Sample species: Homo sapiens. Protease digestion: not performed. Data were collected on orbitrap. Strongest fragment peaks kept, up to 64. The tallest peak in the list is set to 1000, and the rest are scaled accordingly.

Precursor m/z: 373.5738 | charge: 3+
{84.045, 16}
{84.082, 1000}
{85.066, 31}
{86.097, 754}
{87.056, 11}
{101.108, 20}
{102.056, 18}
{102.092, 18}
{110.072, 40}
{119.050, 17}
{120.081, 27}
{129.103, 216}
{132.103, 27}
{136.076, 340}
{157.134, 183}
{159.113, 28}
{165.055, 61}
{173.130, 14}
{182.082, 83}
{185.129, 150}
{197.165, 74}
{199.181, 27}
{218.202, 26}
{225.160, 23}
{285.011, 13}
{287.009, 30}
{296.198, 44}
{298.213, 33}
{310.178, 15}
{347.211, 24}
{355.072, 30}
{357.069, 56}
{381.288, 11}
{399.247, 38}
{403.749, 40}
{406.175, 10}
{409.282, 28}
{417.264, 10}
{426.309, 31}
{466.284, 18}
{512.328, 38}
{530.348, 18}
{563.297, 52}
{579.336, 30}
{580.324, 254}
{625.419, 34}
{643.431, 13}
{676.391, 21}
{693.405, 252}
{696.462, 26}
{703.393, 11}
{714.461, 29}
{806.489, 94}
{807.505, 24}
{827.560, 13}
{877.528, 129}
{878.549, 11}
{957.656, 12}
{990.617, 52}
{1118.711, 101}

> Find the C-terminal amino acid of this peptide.
Tyrosine (Y)

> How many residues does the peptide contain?
Number of residues: 9.

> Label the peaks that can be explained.
182.082 is y(1) +Y, 310.178 is y(2) +K, 466.284 is y(3) +R, 580.324 is y(4) +N, 693.405 is y(5) +I, 347.211 is y(5)++, 806.489 is y(6) +L, 403.749 is y(6)++, 877.528 is y(7) +A, 990.617 is y(8) +L, 426.309 is b(4), 563.297 is y(4)-NH3, 225.160 is b(2)-NH3, 296.198 is b(3)-NH3, 409.282 is b(4)-NH3, 101.108 is a(1), 1118.711 is p, 157.134 is internal LA-CO, 185.129 is internal LA, 298.213 is internal LAL, 399.247 is internal NRK, 84.082 is immonium K-NH3, 86.097 is immonium L/I, 87.056 is immonium N, 136.076 is immonium Y

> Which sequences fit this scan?
KLALINRKY [almost certain]

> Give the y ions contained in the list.
y1, y2, y3, y4, y5, y6, y7 and y8.